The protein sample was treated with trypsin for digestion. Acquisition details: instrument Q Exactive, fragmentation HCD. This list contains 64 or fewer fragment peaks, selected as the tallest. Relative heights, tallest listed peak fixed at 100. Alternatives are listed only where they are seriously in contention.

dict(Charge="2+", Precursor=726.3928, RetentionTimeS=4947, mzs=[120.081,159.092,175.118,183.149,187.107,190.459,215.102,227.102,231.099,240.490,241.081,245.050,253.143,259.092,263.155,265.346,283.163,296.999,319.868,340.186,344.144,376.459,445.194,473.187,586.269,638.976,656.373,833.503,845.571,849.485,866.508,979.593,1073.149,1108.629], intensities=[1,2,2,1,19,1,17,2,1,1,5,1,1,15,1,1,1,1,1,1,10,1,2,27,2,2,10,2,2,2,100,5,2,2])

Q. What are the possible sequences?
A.
  DVEEIPLPEIAAR (0.99)

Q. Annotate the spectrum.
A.
y1 175.12
a2 187.11
b2 215.10
internal PE 227.10
internal EE-CO 231.10
internal EE-H2O 241.08
internal EE 259.09
internal EIP 340.19
b3 344.14
a4 445.19
b4 473.19
b5 586.27
y6 656.37
y8-NH3 849.49
y8 866.51
y9 979.59
y10 1108.63

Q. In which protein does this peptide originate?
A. Histidine--tRNA ligase (hisS, A0A2K8U300), residues 446 to 458.

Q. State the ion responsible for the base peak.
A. The signal at m/z 866.508 corresponds to y8, namely the last 8 residues (PLPEIAAR), charge 1+.

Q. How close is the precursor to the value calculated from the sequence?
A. The computed m/z is 726.3907; the error is therefore +3.0 ppm.

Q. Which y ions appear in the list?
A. y1, y6, y8, y9 and y10.